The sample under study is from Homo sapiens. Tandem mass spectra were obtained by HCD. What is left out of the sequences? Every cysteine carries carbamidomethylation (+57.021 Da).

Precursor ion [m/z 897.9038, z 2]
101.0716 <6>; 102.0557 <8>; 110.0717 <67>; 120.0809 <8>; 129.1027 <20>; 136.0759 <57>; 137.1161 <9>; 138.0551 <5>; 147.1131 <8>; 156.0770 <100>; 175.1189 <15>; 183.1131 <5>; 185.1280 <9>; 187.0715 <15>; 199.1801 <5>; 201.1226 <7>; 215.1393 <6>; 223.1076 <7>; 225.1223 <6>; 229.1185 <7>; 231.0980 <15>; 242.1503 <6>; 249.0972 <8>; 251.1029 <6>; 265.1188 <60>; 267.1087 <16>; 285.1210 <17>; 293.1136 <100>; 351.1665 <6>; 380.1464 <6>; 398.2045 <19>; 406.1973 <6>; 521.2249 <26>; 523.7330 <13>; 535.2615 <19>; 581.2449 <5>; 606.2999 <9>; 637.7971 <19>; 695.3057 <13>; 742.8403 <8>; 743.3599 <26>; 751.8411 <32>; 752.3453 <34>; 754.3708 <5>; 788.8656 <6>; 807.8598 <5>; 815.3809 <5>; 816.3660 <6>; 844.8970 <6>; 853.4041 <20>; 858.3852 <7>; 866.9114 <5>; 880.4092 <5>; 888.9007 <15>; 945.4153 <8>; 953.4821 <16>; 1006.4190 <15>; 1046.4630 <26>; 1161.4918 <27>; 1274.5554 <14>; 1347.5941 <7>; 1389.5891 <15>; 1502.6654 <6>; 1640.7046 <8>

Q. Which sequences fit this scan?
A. YEIDLDTSDHAHLEH
Est. probability: 99%

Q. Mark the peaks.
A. 156.0770 -> y1 | 285.1210 -> y2 | 398.2045 -> y3 | 535.2615 -> y4 | 606.2999 -> y5 | 743.3599 -> y6 | 858.3852 -> y7 | 945.4153 -> y8 | 1046.4630 -> y9 | 523.7330 -> y9^2+ | 1161.4918 -> y10 | 581.2449 -> y10^2+ | 637.7971 -> y11^2+ | 1389.5891 -> y12 | 695.3057 -> y12^2+ | 751.8411 -> y13^2+ | 816.3660 -> y14^2+ | 293.1136 -> b2 | 406.1973 -> b3 | 521.2249 -> b4 | 267.1087 -> y2-H2O | 742.8403 -> y13-H2O^2+ | 265.1188 -> a2 | 888.9007 -> prec-H2O^2+ | 201.1226 -> internal-ID-CO | 229.1185 -> internal-ID | 102.0557 -> Imm-E | 110.0717 -> Imm-H | 136.0759 -> Imm-Y | 752.3453 -> y13^2+ M+1

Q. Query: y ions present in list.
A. y1, y2, y3, y4, y5, y6, y7, y8, y9, y10, y11, y12, y13 and y14.

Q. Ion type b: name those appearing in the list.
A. b2, b3 and b4.

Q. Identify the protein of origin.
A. ATP-dependent 6-phosphofructokinase, muscle type (PFKM, P08237), residues 755 to 769.

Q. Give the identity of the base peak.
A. The identity of the m/z 156.0770 peak is y1: the last residue (H), charge 1+.